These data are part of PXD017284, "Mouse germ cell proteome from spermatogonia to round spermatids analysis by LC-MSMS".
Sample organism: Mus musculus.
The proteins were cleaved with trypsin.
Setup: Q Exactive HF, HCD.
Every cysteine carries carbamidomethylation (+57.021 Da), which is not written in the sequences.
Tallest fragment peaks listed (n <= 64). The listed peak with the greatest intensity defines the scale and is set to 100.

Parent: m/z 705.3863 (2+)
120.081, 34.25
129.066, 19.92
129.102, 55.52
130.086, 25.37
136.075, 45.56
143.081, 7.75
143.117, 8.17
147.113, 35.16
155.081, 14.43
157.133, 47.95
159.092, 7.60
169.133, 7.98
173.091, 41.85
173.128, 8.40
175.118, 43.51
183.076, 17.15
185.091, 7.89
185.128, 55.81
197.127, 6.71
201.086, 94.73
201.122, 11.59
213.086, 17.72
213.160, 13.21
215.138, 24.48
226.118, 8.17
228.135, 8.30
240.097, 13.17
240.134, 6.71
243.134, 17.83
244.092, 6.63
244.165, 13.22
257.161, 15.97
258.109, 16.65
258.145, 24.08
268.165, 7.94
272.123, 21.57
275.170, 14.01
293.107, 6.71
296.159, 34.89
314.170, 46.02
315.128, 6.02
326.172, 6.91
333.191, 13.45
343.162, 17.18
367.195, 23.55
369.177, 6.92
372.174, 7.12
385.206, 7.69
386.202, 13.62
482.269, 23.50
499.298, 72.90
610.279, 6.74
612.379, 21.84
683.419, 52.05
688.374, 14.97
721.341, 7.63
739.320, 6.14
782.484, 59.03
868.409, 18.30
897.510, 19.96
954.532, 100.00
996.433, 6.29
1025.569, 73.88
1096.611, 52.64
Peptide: EALAAGDVALPQVR
Certainty: 0.99
Modifications: none; Precursor mass error: -6.6 ppm; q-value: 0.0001; Protein: Carbohydrate deacetylase (Ydjc, Q14BV6); Organism: Mus musculus; Observed mass: 1408.758 Da; Residues whose order the peaks leave open: E1-A2, P11-V13
Peak assignments:
  175.12 y1+
  499.30 y4+
  612.38 y5+
  683.42 y6+
  782.48 y7+
  897.51 y8+
  954.53 y9+
  1025.57 y10+
  1096.61 y11+
  201.09 b2+
  314.17 b3+
  385.21 b4+
  257.16 y2-NH3+
  482.27 y4-NH3+
  183.08 b2-H2O+
  296.16 b3-H2O+
  367.20 b4-H2O+
  610.28 b7-H2O+
  173.09 a2+
  129.07 AG internal
  143.08 AA internal
  157.13 AL-CO internal
  185.13 AL internal
  226.12 PQ internal
  228.14 QV internal
  244.09 AGD internal
  272.12 GDV internal
  315.13 AAGD internal
  343.16 AGDV internal